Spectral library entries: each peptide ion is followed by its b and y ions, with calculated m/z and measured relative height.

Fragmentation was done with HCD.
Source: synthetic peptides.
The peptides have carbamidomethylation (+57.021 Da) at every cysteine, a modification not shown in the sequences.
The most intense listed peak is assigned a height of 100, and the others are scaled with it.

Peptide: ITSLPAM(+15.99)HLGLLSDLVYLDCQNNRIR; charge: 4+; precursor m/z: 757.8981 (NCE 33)
175.119 [14] [y1];
215.139 [40] [b2];
480.743 [27] [y7++];
672.390 [4] [y5];
676.330 [10] [y10++];
725.865 [10] [y11++];
767.071 [15] [y19+++];
782.407 [21] [y12++];
816.083 [11] [y20+++];
839.762 [5] [y21+++];
839.920 [8] [y13++];
867.439 [5] [b8];
872.112 [100] [y22+++];
883.436 [24] [y14++];
938.818 [10] [y24+++];
939.978 [20] [y15++];
960.479 [11] [y7];
996.520 [10] [y16++];
1025.031 [71] [y17++];
1081.573 [35] [y18++];
1150.102 [19] [y19++]

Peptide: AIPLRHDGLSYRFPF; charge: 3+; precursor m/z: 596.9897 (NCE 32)
166.086 [14] [y1];
185.128 [8] [b2];
263.139 [10] [y2];
566.309 [2] [y4];
697.852 [3] [y11++];
729.372 [8] [y5];
754.394 [8] [y12++];
802.920 [100] [y13++];
816.404 [11] [y6];
986.509 [9] [y8];
1101.536 [2] [y9]

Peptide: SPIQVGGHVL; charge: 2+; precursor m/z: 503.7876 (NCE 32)
132.102 [8] [y1];
185.092 [100] [b2];
231.170 [21] [y2];
298.176 [32] [b3];
355.203 [3] [y7++];
368.229 [19] [y3];
388.706 [67] [b8++];
411.745 [2] [y8++];
425.251 [11] [y4];
426.235 [47] [b4];
438.240 [3] [b9++];
460.272 [24] [y9++];
482.272 [64] [y5];
525.303 [11] [b5];
581.341 [78] [y6];
639.346 [20] [b7];
709.399 [50] [y7];
776.405 [43] [b8];
822.483 [46] [y8];
919.536 [3] [y9]

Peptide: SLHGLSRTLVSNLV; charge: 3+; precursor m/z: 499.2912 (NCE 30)
118.086 [51] [y1];
201.123 [5] [b2];
231.170 [11] [y2];
338.182 [26] [b3];
395.204 [6] [b4];
426.738 [12] [b8++];
483.280 [42] [b9++];
508.288 [4] [b5];
532.814 [54] [b10++];
576.330 [51] [b11++];
633.352 [100] [b12++];
689.894 [13] [b13++];
965.553 [9] [b9];
1064.621 [4] [b10];
1151.653 [5] [b11];
1265.696 [12] [b12]

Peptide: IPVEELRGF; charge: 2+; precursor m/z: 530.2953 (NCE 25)
166.086 [1] [y1];
211.144 [6] [b2];
223.108 [1] [y2];
310.213 [2] [b3];
379.209 [1] [y3];
419.245 [1] [b7++];
425.227 [2] [y7++];
439.255 [1] [b4];
447.756 [1] [b8++];
473.753 [100] [y8++];
492.293 [3] [y4];
568.298 [1] [b5];
621.336 [5] [y5];
681.382 [1] [b6];
750.378 [16] [y6];
837.483 [1] [b7];
849.446 [17] [y7];
894.504 [1] [b8];
946.499 [14] [y8]

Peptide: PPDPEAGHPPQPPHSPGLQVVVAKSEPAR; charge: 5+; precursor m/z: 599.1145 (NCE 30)
175.119 [22] [y1];
310.140 [24] [b3];
343.209 [37] [y3];
344.193 [16] [y6++];
379.711 [14] [y7++];
401.180 [54] [b8++];
429.246 [36] [y8++];
449.706 [6] [b9++];
472.251 [13] [y4];
478.780 [16] [y9++];
484.284 [62] [y14+++];
485.565 [56] [b14+++];
513.295 [23] [y15+++];
514.576 [52] [b15+++];
528.314 [11] [y10++];
536.235 [9] [b5];
559.283 [100] [y5];
562.262 [51] [b11++];
565.934 [13] [b17+++];
592.343 [7] [y11++];
603.629 [33] [b18+++];
610.788 [9] [b12++];
623.683 [28] [y18+++];
646.315 [85] [b19+++];
659.315 [13] [b13++];
664.294 [31] [b7];
677.396 [15] [y13++];
679.338 [68] [b20+++];
687.378 [41] [y6];
698.720 [16] [y20+++];
712.360 [30] [b21+++];
725.922 [80] [y14++];
727.844 [21] [b14++];
731.071 [61] [y21+++];
745.383 [11] [b22+++];
758.416 [50] [y7];
769.438 [20] [y15++];
771.360 [19] [b15++];
801.353 [52] [b8];
848.397 [27] [b17++];
857.484 [34] [y8];
956.552 [12] [y9]

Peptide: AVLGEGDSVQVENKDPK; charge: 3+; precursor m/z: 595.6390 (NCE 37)
147.113 [17] [y1];
171.113 [37] [b2];
244.166 [100] [y2];
284.197 [2] [b3];
359.193 [3] [y3];
487.287 [2] [y4];
572.304 [2] [y10++];
601.330 [4] [y5];
658.328 [4] [y12++];
730.373 [9] [y6];
751.360 [4] [y14++];
807.902 [2] [y15++];
829.441 [8] [y7];
957.500 [10] [y8];
1056.568 [3] [y9];
1143.600 [2] [y10]

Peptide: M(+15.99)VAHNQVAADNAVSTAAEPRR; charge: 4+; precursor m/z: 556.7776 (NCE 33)
175.119 [12] [y1];
214.640 [4] [y3++];
247.111 [4] [b2];
285.129 [2] [b5++];
314.680 [1] [y5++];
318.148 [2] [b3];
349.158 [45] [b6++];
350.198 [2] [y6++];
353.196 [2] [y10+++];
391.211 [3] [y11+++];
398.692 [12] [b7++];
400.722 [5] [y7++];
428.273 [16] [y3];
434.211 [7] [b8++];
444.238 [42] [y8++];
455.207 [4] [b4];
469.729 [2] [b9++];
493.773 [47] [y9++];
527.243 [3] [b10++];
529.291 [26] [y10++];
569.250 [7] [b5];
586.313 [54] [y11++];
619.783 [5] [b12++];
628.353 [3] [y5];
636.321 [6] [y18+++];
643.826 [47] [y12++];
660.000 [3] [y19+++];
669.317 [2] [b13++];
679.345 [75] [y13++];
693.023 [3] [y20+++];
697.309 [42] [b6];
714.863 [100] [y14++];
764.397 [15] [y15++];
796.377 [11] [b7];
800.437 [2] [y7];
828.427 [2] [y16++];
867.414 [7] [b8];
885.448 [4] [y17++];
887.469 [4] [y8];
938.451 [2] [b9];
986.538 [1] [y9];
1053.478 [2] [b10]

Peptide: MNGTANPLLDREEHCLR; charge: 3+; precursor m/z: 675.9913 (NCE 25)
246.091 [15] [b2];
303.112 [3] [b3];
500.243 [3] [y7++];
614.299 [2] [y9++];
719.367 [43] [y11++];
776.388 [32] [y12++];
811.907 [56] [y13++];
862.431 [17] [y14++];
890.942 [100] [y15++];
947.963 [51] [y16++]

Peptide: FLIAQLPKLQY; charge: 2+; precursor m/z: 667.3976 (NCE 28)
182.081 [12] [y1];
261.160 [100] [b2];
310.140 [6] [y2];
374.244 [33] [b3];
423.224 [4] [y3];
445.281 [14] [b4];
456.289 [1] [b8++];
480.779 [1] [y8++];
512.831 [1] [b9++];
537.321 [5] [y9++];
551.319 [4] [y4];
573.340 [19] [b5];
576.861 [4] [b10++];
593.863 [1] [y10++];
648.372 [99] [y5];
686.424 [17] [b6];
761.456 [38] [y6];
783.476 [1] [b7];
889.514 [22] [y7];
911.571 [1] [b8];
960.551 [59] [y8];
1024.655 [9] [b9];
1073.635 [31] [y9];
1152.714 [5] [b10];
1186.719 [1] [y10]

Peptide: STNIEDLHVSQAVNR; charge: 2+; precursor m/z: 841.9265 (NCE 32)
175.119 [16] [y1];
189.087 [11] [b2];
289.162 [16] [y2];
303.130 [46] [b3];
416.214 [24] [b4];
455.746 [15] [y8++];
459.267 [17] [y4];
512.288 [6] [y9++];
545.257 [5] [b5];
569.802 [8] [y10++];
587.326 [13] [y5];
634.323 [13] [y11++];
660.284 [15] [b6];
674.358 [99] [y6];
690.865 [12] [y12++];
747.887 [15] [y13++];
773.426 [78] [y7];
798.410 [6] [y14++];
910.485 [100] [y8];
1009.495 [16] [b9];
1023.569 [34] [y9];
1096.527 [4] [b10];
1138.596 [38] [y10];
1224.585 [3] [b11];
1267.639 [51] [y11];
1295.623 [3] [b12];
1380.723 [9] [y12];
1494.766 [4] [y13];
1508.734 [1] [b14]

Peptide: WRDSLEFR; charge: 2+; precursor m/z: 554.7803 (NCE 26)
175.119 [15] [y1];
322.187 [100] [y2];
343.188 [7] [b2];
451.230 [1] [y3];
458.215 [10] [b3];
461.741 [2] [y7++];
564.314 [1] [y4];
651.346 [12] [y5];
658.331 [5] [b5];
766.373 [17] [y6];
787.373 [89] [b6];
934.442 [11] [b7]